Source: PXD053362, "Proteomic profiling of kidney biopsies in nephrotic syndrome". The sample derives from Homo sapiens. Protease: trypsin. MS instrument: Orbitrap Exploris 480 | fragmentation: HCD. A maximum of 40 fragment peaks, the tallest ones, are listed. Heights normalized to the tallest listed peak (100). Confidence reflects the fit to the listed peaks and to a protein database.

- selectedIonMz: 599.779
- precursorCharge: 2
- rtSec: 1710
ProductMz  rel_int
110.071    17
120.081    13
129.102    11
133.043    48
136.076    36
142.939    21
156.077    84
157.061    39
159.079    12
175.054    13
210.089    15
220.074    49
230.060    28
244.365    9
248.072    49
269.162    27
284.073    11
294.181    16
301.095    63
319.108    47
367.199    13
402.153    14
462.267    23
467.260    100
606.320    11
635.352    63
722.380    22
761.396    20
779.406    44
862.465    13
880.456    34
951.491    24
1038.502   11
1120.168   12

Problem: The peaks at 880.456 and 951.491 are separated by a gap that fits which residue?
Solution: The match is alanine (A): gap 71.035, residue mass 71.037.

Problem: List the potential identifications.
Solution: C[Carbamidomethyl]SATGSPAPTIH (prob. 0.99)

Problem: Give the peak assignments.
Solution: 156.08 (y1), 269.16 (y2), 467.26 (y4), 635.35 (y6), 722.38 (y7), 779.41 (y8), 880.46 (y9), 951.49 (y10), 248.07 (b2), 319.11 (b3), 761.40 (y8-H2O), 230.06 (b2-H2O), 301.10 (b3-H2O), 133.04 (a1), 220.07 (a2), 367.20 (int PAPT), 110.07 (Imm-H)

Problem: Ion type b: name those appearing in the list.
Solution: b2 and b3.

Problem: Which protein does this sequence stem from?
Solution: Basement membrane-specific heparan sulfate proteoglycan core protein (HSPG2, P98160), residues 3233 to 3244.

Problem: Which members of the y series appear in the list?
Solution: y1, y2, y4, y6, y7, y8, y9 and y10.

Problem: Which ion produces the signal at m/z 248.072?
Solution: That's b2 at m/z 248.072, in other words the first 2 residues (CS), charge 1+.